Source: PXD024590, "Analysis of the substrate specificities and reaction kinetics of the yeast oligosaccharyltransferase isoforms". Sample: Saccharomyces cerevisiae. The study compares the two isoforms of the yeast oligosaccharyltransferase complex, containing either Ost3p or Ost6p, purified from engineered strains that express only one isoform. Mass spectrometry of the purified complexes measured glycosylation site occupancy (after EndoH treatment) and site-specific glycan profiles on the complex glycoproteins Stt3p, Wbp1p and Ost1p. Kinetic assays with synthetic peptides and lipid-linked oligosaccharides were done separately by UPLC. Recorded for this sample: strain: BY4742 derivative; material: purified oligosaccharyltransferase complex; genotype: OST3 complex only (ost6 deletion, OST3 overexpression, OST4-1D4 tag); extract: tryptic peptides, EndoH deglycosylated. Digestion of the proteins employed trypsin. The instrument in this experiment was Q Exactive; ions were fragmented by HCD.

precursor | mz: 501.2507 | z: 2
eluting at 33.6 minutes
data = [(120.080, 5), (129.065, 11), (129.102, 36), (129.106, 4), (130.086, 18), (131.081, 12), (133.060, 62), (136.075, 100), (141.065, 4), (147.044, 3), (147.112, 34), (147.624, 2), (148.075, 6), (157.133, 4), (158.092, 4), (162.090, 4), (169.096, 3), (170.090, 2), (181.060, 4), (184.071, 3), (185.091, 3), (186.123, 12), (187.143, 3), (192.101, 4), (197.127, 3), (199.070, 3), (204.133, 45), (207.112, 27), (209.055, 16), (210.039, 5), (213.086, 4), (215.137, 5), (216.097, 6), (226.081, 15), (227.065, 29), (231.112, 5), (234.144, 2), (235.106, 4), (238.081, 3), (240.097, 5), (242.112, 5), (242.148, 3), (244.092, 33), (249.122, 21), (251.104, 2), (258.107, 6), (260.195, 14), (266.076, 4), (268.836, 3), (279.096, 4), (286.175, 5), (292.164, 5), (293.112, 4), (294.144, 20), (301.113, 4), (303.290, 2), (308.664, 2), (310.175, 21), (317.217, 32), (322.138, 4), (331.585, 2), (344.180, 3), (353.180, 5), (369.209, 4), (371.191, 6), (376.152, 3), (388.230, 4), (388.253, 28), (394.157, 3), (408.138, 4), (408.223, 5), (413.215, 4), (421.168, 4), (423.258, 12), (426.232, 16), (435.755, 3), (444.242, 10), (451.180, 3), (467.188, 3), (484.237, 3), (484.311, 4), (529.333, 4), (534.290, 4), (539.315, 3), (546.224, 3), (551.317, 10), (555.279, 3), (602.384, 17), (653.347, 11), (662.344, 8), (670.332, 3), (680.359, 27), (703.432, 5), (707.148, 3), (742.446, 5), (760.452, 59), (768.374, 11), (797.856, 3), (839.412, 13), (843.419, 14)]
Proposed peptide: [Carbamidomethyl]-TYEQLYK
Confidence in the match: 90%
Alternative assignments: none in contention
Modifications: carbamidomethylation on the N-terminus
Monoisotopic mass: 1000.4866 Da
Precursor mass error: +0.3 ppm
Share of listed intensity explained: 33%
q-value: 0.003
Protein match: Dolichyl-diphosphooligosaccharide--protein glycosyltransferase subunit OST5 (OST5, Q92316)
Location: 2-8
Species: Saccharomyces cerevisiae
Matched peaks: 129.10 y1-H2O, 130.09 y1-NH3, 131.08 a1, 136.08 Imm-Y, 147.11 y1, 292.16 y2-H2O, 294.14 a2, 310.18 y2, 322.14 b2, 353.18 int(EQL-H2O), 371.19 int(EQL), 421.17 int(YEQ), 423.26 y3, 451.18 b3, 534.29 y4-NH3, 551.32 y4, 662.34 y5-H2O, 680.36 y5, 843.42 y6